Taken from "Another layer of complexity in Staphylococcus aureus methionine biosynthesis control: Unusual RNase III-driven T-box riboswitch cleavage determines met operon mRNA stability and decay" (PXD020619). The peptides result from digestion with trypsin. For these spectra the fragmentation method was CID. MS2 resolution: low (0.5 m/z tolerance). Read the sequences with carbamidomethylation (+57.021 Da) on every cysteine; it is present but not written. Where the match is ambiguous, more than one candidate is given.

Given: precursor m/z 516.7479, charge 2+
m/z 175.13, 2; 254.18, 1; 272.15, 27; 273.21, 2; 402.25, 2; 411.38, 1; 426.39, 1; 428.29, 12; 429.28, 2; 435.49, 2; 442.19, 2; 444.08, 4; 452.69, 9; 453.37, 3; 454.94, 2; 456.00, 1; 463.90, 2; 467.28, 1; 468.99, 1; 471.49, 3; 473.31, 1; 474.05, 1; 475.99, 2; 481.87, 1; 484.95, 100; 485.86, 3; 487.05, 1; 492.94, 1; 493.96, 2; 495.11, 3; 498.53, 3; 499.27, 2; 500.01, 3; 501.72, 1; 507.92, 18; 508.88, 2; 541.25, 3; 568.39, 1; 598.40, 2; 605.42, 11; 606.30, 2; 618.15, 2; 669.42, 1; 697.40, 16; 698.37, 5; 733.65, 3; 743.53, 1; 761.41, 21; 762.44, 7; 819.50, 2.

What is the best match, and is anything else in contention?
GRVDGM[Oxidation]EPR
Assignment confidence: almost certain

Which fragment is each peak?
272.15: y2 +PR, 605.42: y5 +GM[Oxidation]E, 428.29: b4, 484.95: b5 +G, 761.41: b7 +M[Oxidation]E, 507.92: precursor-H2O++, 429.28: b4 isotope, 485.86: b5 isotope, 606.30: y5 isotope, 762.44: b7 isotope

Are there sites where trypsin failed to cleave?
No cut occurred after R2, so the count is 1.

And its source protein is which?
Elongation factor G (fusA, A6QEJ9), residues 628 to 636.